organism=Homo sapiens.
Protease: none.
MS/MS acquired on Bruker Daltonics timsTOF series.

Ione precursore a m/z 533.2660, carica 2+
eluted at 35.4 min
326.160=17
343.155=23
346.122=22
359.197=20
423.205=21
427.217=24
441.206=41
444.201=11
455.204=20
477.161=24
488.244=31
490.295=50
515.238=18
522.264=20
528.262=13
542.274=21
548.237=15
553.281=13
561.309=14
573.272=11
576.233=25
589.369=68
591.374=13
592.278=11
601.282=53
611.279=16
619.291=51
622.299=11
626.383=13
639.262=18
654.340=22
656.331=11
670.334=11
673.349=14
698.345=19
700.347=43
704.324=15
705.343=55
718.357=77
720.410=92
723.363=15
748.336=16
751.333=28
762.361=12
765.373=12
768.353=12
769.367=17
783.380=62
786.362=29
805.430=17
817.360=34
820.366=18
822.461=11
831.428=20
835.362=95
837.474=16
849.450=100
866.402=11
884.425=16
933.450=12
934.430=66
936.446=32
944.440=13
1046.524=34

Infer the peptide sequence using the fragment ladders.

The neutral mass of the precursor (m/z 533.2660, 2+) is 1064.517 Da.

y ions read from the C-terminal end; the starting point is water plus a proton (19.018):
y(n) 589.369: +570.351 = an unresolved gap
y(n) 720.410: +131.041 = M
y(n) 849.450: +129.040 = E
Delta (MH+ - last y): 216.07 = a gap that fits C + L/I, or D + T, or E + S (order open)

b ladder from the N-terminus, baseline proton = 1.007:
b(n) 346.122: +345.115 = an unresolved gap
b(n) 477.161: +131.039 = M
b(n) 576.233: +99.072 = V
b(n) 704.324: +128.091 = K
b(n) 835.362: +131.038 = M
b(n) 934.430: +99.068 = V
(MH+ - H2O) less the final b ion: 113.08 = L/I

From these steps alone: [216.07 Da]EMVKMVL. Each L may be isoleucine.

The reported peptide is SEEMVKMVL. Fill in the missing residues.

Gap 216.07 -> SE (216.075)
Its calculated mass is 1064.525 Da, and the precursor gives 1064.517.

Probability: 0.99
Marked peaks: 849.450 -> y7, 835.362 -> b7, 720.410 -> y6, 589.369 -> y5, 934.430 -> b8, 488.244 -> EMVK internal, 576.233 -> b5, 477.161 -> b4, 346.122 -> b3, 548.237 -> a5, 704.324 -> b6